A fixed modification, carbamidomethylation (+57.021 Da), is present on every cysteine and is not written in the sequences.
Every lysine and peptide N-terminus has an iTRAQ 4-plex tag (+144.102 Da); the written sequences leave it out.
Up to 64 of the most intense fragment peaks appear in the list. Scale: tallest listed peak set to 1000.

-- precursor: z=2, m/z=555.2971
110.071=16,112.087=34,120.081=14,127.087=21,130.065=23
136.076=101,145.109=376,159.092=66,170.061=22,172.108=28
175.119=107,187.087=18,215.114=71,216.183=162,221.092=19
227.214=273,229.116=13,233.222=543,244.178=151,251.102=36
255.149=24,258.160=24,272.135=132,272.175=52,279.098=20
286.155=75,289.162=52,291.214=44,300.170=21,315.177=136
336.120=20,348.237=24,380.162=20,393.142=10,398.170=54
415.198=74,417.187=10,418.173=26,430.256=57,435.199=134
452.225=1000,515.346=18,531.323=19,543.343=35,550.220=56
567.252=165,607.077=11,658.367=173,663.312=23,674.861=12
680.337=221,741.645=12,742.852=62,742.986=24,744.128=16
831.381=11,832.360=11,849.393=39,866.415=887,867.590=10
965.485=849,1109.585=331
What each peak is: 175.12 y1, 289.16 y3, 452.23 y4, 567.25 y5, 680.34 y6, 866.42 y7, 244.18 b1, 430.26 b2, 543.34 b3, 658.37 b4, 215.11 y2-NH3, 272.14 y3-NH3, 435.20 y4-NH3, 663.31 y6-NH3, 849.39 y7-NH3, 216.18 a1, 515.35 a3, 1109.59 p, 221.09 YG internal, 229.12 LD internal, 251.10 DY-CO internal, 272.18 WL-CO internal, 279.10 DY internal, 300.17 WL internal, 336.12 DYG internal, 393.14 DYGG internal, 415.20 WLD internal, 112.09 immonium R-NH3, 136.08 immonium Y, 159.09 immonium W, 145.11 intact tag
Putative peptide: VWLDYGGR (0.99)
Modifications: only the fixed ones; Elemental formula: C49[13C]3H76N13[15N]O13; Precursor mass error: +0.8 ppm; Share of listed intensity explained: 65%; Cleavages seen: 6 of 7; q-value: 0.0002; Source protein: LPS-assembly protein LptD (lptD, Q5F651)

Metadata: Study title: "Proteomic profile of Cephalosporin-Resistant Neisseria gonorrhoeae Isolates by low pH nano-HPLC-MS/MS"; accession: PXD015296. Taxon: Neisseria gonorrhoeae. The sample: material: cells; medium: GC agar; time: 20 h growth; extract: whole-cell lysate, tryptic peptides; itraq channels: reference strain ATCC 49226 (114) and three cephalosporin-resistant clinical isolates (115, 116, 117). The digestion used trypsin. MS used: Q Exactive.